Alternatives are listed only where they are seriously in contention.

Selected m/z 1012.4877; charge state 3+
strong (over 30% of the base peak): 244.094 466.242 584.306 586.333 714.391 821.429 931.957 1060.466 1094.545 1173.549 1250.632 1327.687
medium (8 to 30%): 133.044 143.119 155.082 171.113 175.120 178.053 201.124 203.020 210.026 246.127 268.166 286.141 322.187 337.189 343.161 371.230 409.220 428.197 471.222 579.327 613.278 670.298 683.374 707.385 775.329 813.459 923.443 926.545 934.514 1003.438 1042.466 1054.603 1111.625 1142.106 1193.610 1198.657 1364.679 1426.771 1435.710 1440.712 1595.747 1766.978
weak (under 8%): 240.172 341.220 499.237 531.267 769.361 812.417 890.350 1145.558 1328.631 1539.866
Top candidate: AVDIDEC[Carbamidomethyl]KEIPGIC[Carbamidomethyl]ANGVC[Carbamidomethyl]INQIGSFR [firm]
Modified residues: carbamidomethylation on C7, carbamidomethylation on C14 and carbamidomethylation on C19
Chemical formula: C127H207N37O43S3
Calculated mass: 3034.4311 Da
Intensity explained: 56%
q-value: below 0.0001
Species: Homo sapiens
Ions assigned:
mz,ion
175.120,y1
322.187,y2
409.220,y3
466.242,y4
579.327,y5
707.385,y6
821.429,y7
934.514,y8
1094.545,y9
1193.610,y10
1250.632,y11
1364.679,y12
1435.710,y13
1595.747,y14
931.957,y17^2+
171.113,b2
286.141,b3
1060.466,b9
1173.549,b10
1440.712,b13
923.443,y17-17^2+
143.119,a2
1145.558,a10
155.082,internal-PG
268.166,internal-IPG
371.230,internal-KEI
428.197,internal-PGIC[Carbamidomethyl]
499.237,internal-PGIC[Carbamidomethyl]A
613.278,internal-PGIC[Carbamidomethyl]AN
133.044,imm C(cam)

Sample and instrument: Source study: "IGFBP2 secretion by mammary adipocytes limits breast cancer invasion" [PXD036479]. Sample species: Homo sapiens. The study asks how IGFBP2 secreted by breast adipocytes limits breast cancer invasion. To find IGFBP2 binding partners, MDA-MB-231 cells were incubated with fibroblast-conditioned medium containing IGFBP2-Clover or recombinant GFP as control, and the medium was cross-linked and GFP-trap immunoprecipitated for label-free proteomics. Experimental condition: material: conditioned medium; extract: GFP-trap immunoprecipitation after DTBP cross-linking. Protein cleavage by trypsin. Acquisition: HCD on Q Exactive HF.